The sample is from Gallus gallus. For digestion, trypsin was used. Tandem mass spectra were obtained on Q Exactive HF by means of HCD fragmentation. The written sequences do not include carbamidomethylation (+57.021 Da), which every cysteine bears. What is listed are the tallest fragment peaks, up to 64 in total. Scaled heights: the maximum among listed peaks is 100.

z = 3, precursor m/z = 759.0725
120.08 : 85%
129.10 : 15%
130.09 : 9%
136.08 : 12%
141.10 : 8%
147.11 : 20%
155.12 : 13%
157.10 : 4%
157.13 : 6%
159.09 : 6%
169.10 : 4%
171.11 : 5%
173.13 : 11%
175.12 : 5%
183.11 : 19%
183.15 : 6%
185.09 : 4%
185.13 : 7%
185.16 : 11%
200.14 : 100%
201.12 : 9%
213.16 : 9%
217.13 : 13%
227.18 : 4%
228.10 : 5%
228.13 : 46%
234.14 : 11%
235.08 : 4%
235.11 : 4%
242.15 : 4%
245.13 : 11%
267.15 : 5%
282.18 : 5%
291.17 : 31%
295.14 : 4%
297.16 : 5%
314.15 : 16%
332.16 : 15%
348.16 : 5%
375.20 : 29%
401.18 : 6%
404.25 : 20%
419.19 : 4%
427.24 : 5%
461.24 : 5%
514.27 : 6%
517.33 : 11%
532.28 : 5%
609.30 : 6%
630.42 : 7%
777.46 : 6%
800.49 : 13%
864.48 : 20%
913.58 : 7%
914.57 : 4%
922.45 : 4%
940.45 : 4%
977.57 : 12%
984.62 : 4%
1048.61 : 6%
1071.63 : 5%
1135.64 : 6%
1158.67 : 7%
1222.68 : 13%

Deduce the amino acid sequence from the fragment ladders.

Precursor m/z 759.0725 at 3+ works out to 2274.196 Da neutral mass.

y series, read from the C-terminus, starting from water plus a proton (19.018):
y1 147.11: +128.09 = K
y2 234.14: +87.03 = S
y3 291.17: +57.03 = G
y4 404.25: +113.08 = L/I
y5 517.33: +113.08 = L/I
y6 630.42: +113.09 = L/I
y7 777.46: +147.04 = M(+15.99)
y8 864.48: +87.02 = S
y9 977.57: +113.09 = L/I
y10 1048.61: +71.04 = A
y11 1135.64: +87.03 = S
y12 1222.68: +87.04 = S
Step from the last y ion to MH+: 1052.52 = a stretch of undetermined residues

b ions: N-terminus first, starting mass one proton (1.007):
b2 228.13: +227.12 = tentatively A + R, or L/I + N, or Q + V, order unknown
b3 375.20: +147.07 = F
b5 609.30: +234.10 = tentatively A + Y, or F + S, or H + P, order unknown
b(n) 940.45: +331.15 = a stretch of undetermined residues

From b 940.45, y 1222.68 and the neutral mass: 113.08 = L/I

Reading, N- to C-terminus: [227.12]F[234.10][331.15]LSSALSM(+15.99)LLLGSK (unresolved stretches are given as masses). Leu and Ile weigh the same, so both are written L.

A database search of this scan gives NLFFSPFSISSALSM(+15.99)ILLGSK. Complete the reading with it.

227.12 Da is NL, whose residues add up to 227.127.
234.10 Da is FS, whose residues add up to 234.100.
331.15 Da is PFS, whose residues add up to 331.153.
The whole peptide comes to 2274.197 Da, against 2274.196 measured.

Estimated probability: 99%
Interpreted peaks: 120.08 (immonium F); 129.10 (y1-H2O); 130.09 (y1-NH3); 147.11 (y1); 157.10 (SP-CO internal); 157.13 (AL-CO internal); 171.11 (LG internal); 173.13 (SI-CO internal); 183.11 (SI-H2O internal); 185.09 (SP internal); 185.13 (AL internal); 200.14 (a2); 201.12 (SI internal); 217.13 (PF-CO internal); 227.18 (IL internal); 228.13 (b2); 234.14 (y2); 235.08 (SM(+15.99) internal); 235.11 (FS internal); 245.13 (PF internal); 267.15 (FF-CO internal); 291.17 (y3); 295.14 (FF internal); 314.15 (FSP-H2O internal); 332.16 (FSP internal); 348.16 (LSM(+15.99) internal); 375.20 (b3); 404.25 (y4); 419.19 (SPFS internal); 461.24 (LSM(+15.99)I internal); 517.33 (y5); 532.28 (PFSIS internal); 609.30 (b5); 630.42 (y6); 777.46 (y7); 800.49 (y8-CH4SO); 864.48 (y8); 913.58 (y9-CH4SO); 922.45 (b8-H2O); 940.45 (b8); 977.57 (y9); 1048.61 (y10); 1071.63 (y11-CH4SO); 1135.64 (y11); 1158.67 (y12-CH4SO); 1222.68 (y12)